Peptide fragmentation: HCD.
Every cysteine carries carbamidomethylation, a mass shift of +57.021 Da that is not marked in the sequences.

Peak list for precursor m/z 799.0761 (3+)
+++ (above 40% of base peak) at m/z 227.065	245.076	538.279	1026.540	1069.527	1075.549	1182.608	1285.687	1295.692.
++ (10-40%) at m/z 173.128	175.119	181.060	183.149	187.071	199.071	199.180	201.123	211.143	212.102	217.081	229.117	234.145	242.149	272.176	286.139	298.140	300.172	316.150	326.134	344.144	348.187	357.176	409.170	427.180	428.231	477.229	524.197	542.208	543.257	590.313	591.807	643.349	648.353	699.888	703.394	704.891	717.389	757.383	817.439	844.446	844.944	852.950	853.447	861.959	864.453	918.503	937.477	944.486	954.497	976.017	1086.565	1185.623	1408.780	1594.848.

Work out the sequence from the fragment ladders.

In neutral form, the 3+ precursor at m/z 799.0761 has a mass of 2394.206 Da.

Reading the y ions from the C-terminus, with water plus a proton (19.018) as the start:
y2 234.145: +215.127 = a gap that may be K + S (this step gives no order)
y3 348.187: +114.042 = N
y4 477.229: +129.042 = E
y5 590.313: +113.084 = L/I
y6 703.394: +113.081 = L/I
y7 817.439: +114.045 = N
y8 954.497: +137.058 = H
y9 1069.527: +115.030 = D
y10 1182.608: +113.081 = L/I
y11 1295.692: +113.084 = L/I
y12 1408.780: +113.088 = L/I
y13 1594.848: +186.068 = W
How far from the last y ion to MH+? 800.37 = a stretch that the mass alone does not identify

b series, reading in from the N-terminus, initial value a proton (1.007):
b2 245.076: +244.069 = a gap that may be D + E, or M(+15.99) + P (this step gives no order)
b3 344.144: +99.068 = V

Across the two ladders, b 344.144 to the complement of y 1594.848: 457.23 = a stretch that the mass alone does not identify

Partial sequence: <gap 244.069>V<gap 457.23>WLLLDHNLLEN<gap 215.127>. Each L may be isoleucine.

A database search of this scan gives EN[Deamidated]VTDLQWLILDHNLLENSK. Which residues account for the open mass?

244.069 = EN[Deamidated] (calculated 244.070)
457.23 = TDLQ (calculated 457.217)
215.127 = SK (calculated 215.127)
Whole peptide: calculated 2394.207 Da, measured 2394.206.

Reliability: secure
Fragment ions: b2 (245.076), y10 (1182.608), y11 (1295.692), y9 (1069.527), b2-H2O (227.065), y17(2+) (1026.540), y14-NH3(2+) (853.447), y8 (954.497), VT internal (201.123), b4-H2O (427.180), a2 (217.081), y12 (1408.780), b3-H2O (326.134), y12(2+) (704.891), y7 (817.439), y11(2+) (648.353), DLQ internal (357.176), y4 (477.229), y15(2+) (918.503), y16(2+) (976.017), y3 (348.187), LQ internal (242.149), y10(2+) (591.807), LQW internal (428.231), y13 (1594.848), y5 (590.313), b5-H2O (542.208), y2 (234.145), y14(2+) (861.959), y6 (703.394), DL internal (229.117), WL internal (300.172), WL-CO internal (272.176), a3 (316.150), DLQW internal (543.257), y14-H2O(2+) (852.950), VT-CO internal (173.128), b3 (344.144), y8-NH3 (937.477)